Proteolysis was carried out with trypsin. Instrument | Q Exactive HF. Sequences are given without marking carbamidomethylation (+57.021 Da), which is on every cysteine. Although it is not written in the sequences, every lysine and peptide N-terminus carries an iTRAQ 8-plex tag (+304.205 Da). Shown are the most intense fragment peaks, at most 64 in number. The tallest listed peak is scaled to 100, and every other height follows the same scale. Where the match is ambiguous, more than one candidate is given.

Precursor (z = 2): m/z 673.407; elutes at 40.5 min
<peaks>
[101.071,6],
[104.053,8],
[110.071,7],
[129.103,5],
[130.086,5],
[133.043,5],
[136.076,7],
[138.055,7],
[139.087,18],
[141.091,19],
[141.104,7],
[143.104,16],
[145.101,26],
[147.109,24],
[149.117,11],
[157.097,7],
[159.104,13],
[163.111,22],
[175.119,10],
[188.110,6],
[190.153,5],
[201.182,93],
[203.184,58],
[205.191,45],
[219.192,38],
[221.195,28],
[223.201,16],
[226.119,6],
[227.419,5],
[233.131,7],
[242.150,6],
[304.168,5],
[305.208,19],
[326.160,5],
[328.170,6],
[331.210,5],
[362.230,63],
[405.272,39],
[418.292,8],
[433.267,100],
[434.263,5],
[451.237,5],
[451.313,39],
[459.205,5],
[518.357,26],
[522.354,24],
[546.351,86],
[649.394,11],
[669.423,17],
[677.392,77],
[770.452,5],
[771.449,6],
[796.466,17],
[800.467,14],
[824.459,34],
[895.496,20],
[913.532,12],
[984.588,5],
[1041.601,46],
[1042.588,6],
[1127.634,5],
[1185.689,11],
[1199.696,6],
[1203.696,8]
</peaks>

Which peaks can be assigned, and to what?
b2 433.27, b3 546.35, b4 677.39, b1 362.23, y1 451.31, a2 405.27, b5 824.46, a3 518.36, y2 522.35, b6 895.50, cleaved tag 305.21, a5 796.47, y3 669.42, y4 800.47, y5 913.53, a4 649.39, M immonium 104.05, y6 984.59

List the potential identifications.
{"GALMFAK": "99%"}

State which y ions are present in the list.
y1, y2, y3, y4, y5 and y6.